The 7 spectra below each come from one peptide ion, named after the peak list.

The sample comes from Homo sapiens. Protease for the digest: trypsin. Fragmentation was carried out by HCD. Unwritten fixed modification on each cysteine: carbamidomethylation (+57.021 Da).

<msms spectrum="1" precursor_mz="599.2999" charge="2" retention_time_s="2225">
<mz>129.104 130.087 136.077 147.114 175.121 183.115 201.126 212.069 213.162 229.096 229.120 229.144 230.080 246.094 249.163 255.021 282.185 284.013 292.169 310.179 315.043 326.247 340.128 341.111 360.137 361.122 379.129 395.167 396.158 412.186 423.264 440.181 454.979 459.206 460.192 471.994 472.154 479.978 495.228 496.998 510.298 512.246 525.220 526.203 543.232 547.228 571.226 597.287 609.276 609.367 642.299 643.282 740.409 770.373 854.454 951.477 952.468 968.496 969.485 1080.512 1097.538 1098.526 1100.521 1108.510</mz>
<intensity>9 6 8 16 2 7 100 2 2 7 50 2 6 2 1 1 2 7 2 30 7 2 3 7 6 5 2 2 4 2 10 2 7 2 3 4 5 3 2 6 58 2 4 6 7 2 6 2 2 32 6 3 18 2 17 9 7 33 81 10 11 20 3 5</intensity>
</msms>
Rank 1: VEN(+0.98)NMVSLYK (near certain)
Organism: Homo sapiens
Order not fixed by the main ion series: none
Peaks accounted for: 129.104 (y1-18), 130.087 (y1-17), 136.077 (imm Y), 147.114 (y1), 201.126 (a2), 229.120 (b2), 230.080 (int(N(+0.98)N)), 246.094 (int(NM)), 292.169 (y2-18), 310.179 (y2), 361.122 (int(N(+0.98)NM)), 423.264 (y3), 440.181 (b4-18), 460.192 (int(N(+0.98)NMV)), 510.298 (y4), 571.226 (b5-18), 609.367 (y5), 740.409 (y6), 854.454 (y7), 951.477 (y8-18), 969.485 (y8), 1080.512 (y9-18), 1098.526 (y9)

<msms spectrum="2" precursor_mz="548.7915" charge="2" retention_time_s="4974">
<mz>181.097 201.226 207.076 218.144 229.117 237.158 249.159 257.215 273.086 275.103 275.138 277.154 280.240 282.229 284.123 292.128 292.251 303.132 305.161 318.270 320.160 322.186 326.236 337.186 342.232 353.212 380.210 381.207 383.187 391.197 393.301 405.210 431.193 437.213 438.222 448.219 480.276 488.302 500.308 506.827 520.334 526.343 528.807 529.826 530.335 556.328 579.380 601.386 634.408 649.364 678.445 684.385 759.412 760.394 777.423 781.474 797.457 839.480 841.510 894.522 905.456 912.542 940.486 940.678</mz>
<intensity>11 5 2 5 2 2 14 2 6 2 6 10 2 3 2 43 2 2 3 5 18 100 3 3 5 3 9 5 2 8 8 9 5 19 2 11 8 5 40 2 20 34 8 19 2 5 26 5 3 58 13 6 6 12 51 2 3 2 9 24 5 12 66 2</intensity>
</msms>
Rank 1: (+43.01)-IYQVLDFR (near certain)
Organism: Homo sapiens
Order not fixed by the main ion series: V4-L5, F7-R8
Peaks accounted for: 229.117 (int(LD)), 292.128 (int(YQ)), 305.161 (y2-17), 320.160 (b2), 322.186 (y2), 380.210 (y6-18^2), 391.197 (int(YQV)), 431.193 (b3-17), 437.213 (y3), 448.219 (b3), 649.364 (y5), 759.412 (y6-18), 760.394 (y6-17), 777.423 (y6), 940.486 (y7)

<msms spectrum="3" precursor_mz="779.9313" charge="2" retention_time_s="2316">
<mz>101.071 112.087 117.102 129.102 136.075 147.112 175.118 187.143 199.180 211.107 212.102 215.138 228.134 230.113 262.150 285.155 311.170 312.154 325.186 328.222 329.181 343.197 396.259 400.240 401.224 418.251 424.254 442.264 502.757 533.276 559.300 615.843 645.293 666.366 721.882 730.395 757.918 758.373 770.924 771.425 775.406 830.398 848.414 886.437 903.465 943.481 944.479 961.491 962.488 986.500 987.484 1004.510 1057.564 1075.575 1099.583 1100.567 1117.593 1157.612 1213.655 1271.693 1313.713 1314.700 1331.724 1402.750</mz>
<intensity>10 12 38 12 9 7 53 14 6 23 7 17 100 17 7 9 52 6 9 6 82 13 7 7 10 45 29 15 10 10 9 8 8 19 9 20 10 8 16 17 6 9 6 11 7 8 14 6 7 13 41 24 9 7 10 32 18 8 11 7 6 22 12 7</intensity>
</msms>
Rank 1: VQTIITQLEDSRR (near certain)
Organism: Homo sapiens
Order not fixed by the main ion series: L8-E9, S11-R12
Peaks accounted for: 101.071 (imm Q), 112.087 (imm R-17), 175.118 (y1), 187.143 (int(TI-28)), 211.107 (b2-17), 212.102 (int(QT-18)), 215.138 (int(TI)), 228.134 (b2), 230.113 (int(QT)), 311.170 (b3-18), 312.154 (b3-17), 325.186 (int(QTI-18)), 328.222 (int(TII)), 329.181 (b3), 343.197 (int(QTI)), 400.240 (y3-18), 401.224 (y3-17), 418.251 (y3), 424.254 (b4-18), 442.264 (b4), 502.757 (y8^2), 533.276 (y4), 559.300 (y9^2), 615.843 (y10^2), 645.293 (y5-17), 666.366 (y11^2), 721.882 (y12-17^2), 730.395 (y12^2), 758.373 (y6-17), 770.924 (prec-18^2), 771.425 (prec-18^2 isotope), 775.406 (y6), 886.437 (y7-17), 903.465 (y7), 986.500 (y8-18), 987.484 (y8-17), 1004.510 (y8), 1099.583 (y9-18), 1100.567 (y9-17), 1117.593 (y9), 1213.655 (y10-17), 1313.713 (y11-18), 1314.700 (y11-17), 1331.724 (y11)

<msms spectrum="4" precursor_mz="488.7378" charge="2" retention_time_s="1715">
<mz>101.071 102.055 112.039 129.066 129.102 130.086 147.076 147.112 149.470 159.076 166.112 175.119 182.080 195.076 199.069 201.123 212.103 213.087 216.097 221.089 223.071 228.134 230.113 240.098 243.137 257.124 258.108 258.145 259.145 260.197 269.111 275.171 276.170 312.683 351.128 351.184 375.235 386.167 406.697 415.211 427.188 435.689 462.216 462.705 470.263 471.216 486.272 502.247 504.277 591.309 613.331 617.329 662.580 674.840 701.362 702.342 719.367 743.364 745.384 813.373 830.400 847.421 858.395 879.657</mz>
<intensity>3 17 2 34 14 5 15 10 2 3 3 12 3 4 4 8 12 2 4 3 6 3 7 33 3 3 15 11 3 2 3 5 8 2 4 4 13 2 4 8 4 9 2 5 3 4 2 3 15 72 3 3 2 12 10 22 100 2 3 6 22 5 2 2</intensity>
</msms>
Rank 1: (+42.01)-SQQSEVTR (near certain)
Organism: Homo sapiens
Order not fixed by the main ion series: V6-T7
Peaks accounted for: 101.071 (imm Q), 102.055 (a1), 175.119 (y1), 201.123 (int(VT)), 216.097 (int(QS)), 230.113 (a2), 240.098 (b2-18), 257.124 (int(QQ)), 258.108 (b2), 351.184 (y6-18^2), 375.235 (y3), 386.167 (b3), 415.211 (y7-18^2), 504.277 (y4), 591.309 (y5), 701.362 (y6-18), 702.342 (y6-17), 719.367 (y6), 830.400 (y7-17), 847.421 (y7)

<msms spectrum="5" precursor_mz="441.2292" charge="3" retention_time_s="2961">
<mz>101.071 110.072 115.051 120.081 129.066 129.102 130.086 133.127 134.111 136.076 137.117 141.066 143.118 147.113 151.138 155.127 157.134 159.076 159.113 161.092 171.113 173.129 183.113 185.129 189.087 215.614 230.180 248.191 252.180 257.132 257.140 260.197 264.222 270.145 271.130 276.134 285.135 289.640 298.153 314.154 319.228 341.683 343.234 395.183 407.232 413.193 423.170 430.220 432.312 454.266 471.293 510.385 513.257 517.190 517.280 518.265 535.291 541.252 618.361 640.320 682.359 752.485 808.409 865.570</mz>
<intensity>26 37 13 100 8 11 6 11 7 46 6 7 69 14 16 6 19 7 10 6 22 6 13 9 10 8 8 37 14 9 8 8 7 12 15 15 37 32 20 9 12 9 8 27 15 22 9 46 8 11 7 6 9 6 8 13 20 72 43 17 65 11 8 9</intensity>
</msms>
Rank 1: HFQQVFQM(+15.99)LK (near certain)
Organism: Homo sapiens
Order not fixed by the main ion series: H1-F2
Peaks accounted for: 101.071 (imm Q), 110.072 (imm H), 120.081 (imm F), 129.102 (y1-18), 130.086 (y1-17), 147.113 (y1), 257.140 (a2), 260.197 (y2), 271.130 (b4^2), 276.134 (int(FQ)), 285.135 (b2), 341.683 (y5^2), 343.234 (y3-64), 395.183 (b3-18), 407.232 (y3), 413.193 (b3), 423.170 (int(FQM(+15.99))), 471.293 (y4-64), 513.257 (a4), 517.280 (y4-18), 518.265 (y4-17), 535.291 (y4), 541.252 (b4), 618.361 (y5-64), 640.320 (b5), 682.359 (y5)

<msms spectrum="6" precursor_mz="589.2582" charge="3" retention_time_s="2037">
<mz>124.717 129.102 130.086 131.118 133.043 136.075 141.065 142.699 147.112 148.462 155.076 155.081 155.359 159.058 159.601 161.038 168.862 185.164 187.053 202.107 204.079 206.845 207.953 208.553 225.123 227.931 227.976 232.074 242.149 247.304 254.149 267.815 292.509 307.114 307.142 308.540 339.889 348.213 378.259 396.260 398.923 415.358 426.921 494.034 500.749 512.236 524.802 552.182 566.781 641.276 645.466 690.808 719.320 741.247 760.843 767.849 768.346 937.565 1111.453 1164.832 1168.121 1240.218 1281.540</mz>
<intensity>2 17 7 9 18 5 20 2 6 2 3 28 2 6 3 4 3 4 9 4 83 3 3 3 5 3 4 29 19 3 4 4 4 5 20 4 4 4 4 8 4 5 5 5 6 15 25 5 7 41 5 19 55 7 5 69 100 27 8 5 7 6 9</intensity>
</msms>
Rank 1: CAPGVGLVRDGCGCCK (near certain)
Organism: Homo sapiens
Order not fixed by the main ion series: C1-A2, G6-L7, V8-D10, G11-C14
Peaks accounted for: 129.102 (y1-18), 130.086 (y1-17), 133.043 (a1), 147.112 (y1), 155.081 (int(PG)), 204.079 (a2), 232.074 (b2), 254.149 (int(PGV)), 307.142 (y2), 512.236 (y14^3), 641.276 (y11^2), 690.808 (y12^2), 719.320 (y13^2), 741.247 (y6), 767.849 (y14^2), 768.346 (y14^2 isotope), 1111.453 (y9), 1281.540 (y11)

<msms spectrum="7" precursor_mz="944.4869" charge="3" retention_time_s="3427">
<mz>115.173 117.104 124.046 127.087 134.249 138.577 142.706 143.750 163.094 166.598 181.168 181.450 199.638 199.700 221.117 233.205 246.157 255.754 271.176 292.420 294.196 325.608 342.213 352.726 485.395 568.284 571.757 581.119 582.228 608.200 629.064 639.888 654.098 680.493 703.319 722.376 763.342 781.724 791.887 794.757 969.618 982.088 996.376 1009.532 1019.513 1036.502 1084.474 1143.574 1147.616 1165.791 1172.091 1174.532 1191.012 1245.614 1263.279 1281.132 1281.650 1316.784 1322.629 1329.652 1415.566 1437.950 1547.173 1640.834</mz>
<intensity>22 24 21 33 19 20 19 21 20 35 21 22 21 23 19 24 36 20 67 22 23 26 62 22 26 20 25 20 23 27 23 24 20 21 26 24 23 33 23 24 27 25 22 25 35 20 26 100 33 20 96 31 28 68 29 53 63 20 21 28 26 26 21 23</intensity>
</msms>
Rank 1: (+43.01)-VKAFGPGLEPTGCIVDKPAEFTIDAR (very likely)
Organism: Homo sapiens
Order not fixed by the main ion series: V1-K2, P6-D16, P18-E20, F21-D24, A25-R26
Peaks accounted for: 127.087 (b2-18^2), 246.157 (y2), 271.176 (b2), 342.213 (b3), 722.376 (y6), 1019.513 (y9), 1143.574 (y21^2), 1147.616 (y10), 1172.091 (y22^2), 1245.614 (y23^2), 1281.132 (y24^2)